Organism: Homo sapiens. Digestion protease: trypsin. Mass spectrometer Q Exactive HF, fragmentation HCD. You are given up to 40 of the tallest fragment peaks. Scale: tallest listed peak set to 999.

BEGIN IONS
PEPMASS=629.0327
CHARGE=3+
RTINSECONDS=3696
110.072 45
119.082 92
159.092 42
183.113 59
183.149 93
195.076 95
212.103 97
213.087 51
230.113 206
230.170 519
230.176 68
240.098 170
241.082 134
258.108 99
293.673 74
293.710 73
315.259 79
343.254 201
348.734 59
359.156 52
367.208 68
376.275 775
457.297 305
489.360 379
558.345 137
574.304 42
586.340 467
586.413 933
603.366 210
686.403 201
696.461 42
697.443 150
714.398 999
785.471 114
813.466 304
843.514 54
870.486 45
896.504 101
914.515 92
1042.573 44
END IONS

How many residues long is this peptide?
Its length is 12 residues.

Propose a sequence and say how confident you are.
#1 (tmt)-LNEQVTQEQPLK(tmt) (99%)

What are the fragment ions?
714.398 = b4, 586.413 = y3, 376.275 = y1, 230.170 = cleaved tag, 586.340 = b3, 489.360 = y2, 457.297 = b2, 813.466 = b5, 230.113 = TQ internal, 343.254 = b1, 686.403 = a4, 240.098 = EQ-18 internal, 697.443 = y4-17, 558.345 = a3, 785.471 = a5, 896.504 = b6-18, 258.108 = EQ internal, 212.103 = TQ-18 internal, 914.515 = b6, 315.259 = a1, 293.710 = y3(2+), 843.514 = y5, 359.156 = TQE internal, 1042.573 = b7, 696.461 = y4-18

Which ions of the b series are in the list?
b1, b2, b3, b4, b5, b6 and b7.